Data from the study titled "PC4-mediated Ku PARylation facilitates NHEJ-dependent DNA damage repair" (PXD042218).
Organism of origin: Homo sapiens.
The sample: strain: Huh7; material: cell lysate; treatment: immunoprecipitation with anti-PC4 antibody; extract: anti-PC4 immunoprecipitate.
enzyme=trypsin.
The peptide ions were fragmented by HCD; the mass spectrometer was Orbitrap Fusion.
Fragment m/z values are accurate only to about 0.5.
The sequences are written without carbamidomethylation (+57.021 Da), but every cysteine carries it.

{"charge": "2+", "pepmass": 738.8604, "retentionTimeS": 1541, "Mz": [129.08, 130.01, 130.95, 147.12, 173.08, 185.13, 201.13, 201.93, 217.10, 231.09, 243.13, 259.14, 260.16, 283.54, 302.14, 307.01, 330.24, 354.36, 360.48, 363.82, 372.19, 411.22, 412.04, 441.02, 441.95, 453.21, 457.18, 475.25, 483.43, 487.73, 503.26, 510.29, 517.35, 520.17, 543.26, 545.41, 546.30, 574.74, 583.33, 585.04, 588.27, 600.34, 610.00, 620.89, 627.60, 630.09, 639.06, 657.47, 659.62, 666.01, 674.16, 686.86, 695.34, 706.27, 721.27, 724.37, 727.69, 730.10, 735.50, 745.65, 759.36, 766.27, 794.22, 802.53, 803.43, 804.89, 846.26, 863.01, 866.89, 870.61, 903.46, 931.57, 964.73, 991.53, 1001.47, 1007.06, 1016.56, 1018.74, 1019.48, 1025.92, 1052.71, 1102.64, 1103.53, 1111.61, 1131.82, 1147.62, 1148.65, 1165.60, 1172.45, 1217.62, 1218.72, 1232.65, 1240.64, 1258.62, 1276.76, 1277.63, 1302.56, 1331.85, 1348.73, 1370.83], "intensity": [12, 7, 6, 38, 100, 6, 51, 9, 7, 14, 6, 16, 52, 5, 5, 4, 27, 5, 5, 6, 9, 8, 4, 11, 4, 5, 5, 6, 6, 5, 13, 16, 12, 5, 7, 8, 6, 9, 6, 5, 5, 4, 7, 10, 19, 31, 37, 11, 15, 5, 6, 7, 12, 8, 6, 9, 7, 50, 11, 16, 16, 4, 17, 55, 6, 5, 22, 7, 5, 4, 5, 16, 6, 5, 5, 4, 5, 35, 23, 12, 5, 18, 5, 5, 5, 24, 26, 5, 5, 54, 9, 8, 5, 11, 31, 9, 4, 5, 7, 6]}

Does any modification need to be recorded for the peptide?
No modifications to list.

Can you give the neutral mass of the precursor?
1475.706 Da = 2 × (m/z − 1.00728).

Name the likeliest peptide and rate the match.
EAEKDTSGEAAVAAK
ID confidence: 95%
Alternatives: -

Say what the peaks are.
173.08 (a2+), 201.13 (b2+), 730.10 (precursor-H2O++), 147.12 (y1+), 639.06 (y13++), 1018.74 (b10+), 630.09 (y13-H2O++ or b13++), 1276.76 (y13+), 330.24 (b3+), 1147.62 (y12+), 1019.48 (y11+), 659.62 (y7+), 129.08 (y1-H2O+), 657.47 (b6-NH3+), 1258.62 (y13-H2O+), 574.74 (y12++), 1277.63 (y13+ isotope), 302.14 (a3+)